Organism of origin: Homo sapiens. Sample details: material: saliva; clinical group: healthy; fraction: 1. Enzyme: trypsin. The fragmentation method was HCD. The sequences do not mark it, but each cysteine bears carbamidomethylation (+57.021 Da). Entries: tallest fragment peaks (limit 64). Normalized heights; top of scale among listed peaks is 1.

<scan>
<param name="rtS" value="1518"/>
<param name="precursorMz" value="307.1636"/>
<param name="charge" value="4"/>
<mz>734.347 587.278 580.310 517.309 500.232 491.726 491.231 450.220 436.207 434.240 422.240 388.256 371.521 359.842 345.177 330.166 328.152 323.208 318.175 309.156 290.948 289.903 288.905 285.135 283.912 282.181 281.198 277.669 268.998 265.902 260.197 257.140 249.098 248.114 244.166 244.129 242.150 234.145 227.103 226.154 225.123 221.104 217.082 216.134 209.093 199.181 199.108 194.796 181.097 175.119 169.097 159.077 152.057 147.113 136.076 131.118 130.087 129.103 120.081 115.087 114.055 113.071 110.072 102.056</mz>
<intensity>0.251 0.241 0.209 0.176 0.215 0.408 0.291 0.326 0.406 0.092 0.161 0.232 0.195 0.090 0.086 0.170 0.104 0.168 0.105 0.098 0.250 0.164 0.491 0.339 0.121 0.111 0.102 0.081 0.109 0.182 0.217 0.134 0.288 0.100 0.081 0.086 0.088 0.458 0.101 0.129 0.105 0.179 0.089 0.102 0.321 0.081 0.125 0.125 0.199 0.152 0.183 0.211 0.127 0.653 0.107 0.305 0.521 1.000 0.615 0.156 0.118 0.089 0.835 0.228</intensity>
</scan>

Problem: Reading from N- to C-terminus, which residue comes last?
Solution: It is lysine (K).

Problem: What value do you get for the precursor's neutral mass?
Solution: By the relation M = (m/z − 1.00728) × 4, M is 1224.625 Da.

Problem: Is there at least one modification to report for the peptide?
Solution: No, nothing to report.

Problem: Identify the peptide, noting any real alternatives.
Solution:
#1 ILQHFHSESK | high

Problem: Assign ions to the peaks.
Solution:
| m/z | ion |
|---|---|
| 129.103 | y1-H2O |
| 110.072 | immonium H |
| 147.113 | y1 |
| 120.081 | immonium F |
| 130.087 | y1-NH3 |
| 234.145 | y2 |
| 491.726 | y8-NH3^2+ |
| 436.207 | y7^2+ |
| 285.135 | y5-H2O^2+ |
| 450.220 | y4 |
| 491.231 | y8-H2O^2+ |
| 734.347 | y6 |
| 587.278 | y5 |
| 102.056 | immonium E |
| 500.232 | y8^2+ |
| 371.521 | y9^3+ |
| 216.134 | y2-H2O |
| 217.082 | int SE |
| 242.150 | int LQ |
| 345.177 | y3-H2O |
| 199.181 | a2 |

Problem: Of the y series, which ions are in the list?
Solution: y1, y2, y4, y5, y6, y7, y8 and y9.

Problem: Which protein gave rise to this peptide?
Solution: Glutamine amidotransferase-like class 1 domain-containing protein 1 (GATD1, Q8NB37), residues 110 to 119.

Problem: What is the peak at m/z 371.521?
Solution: Identity of m/z 371.521: y9^3+ - the last 9 residues (LQHFHSESK), charge 3+.

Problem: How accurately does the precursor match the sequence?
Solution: Calc. m/z 307.1636, error +0.1 ppm.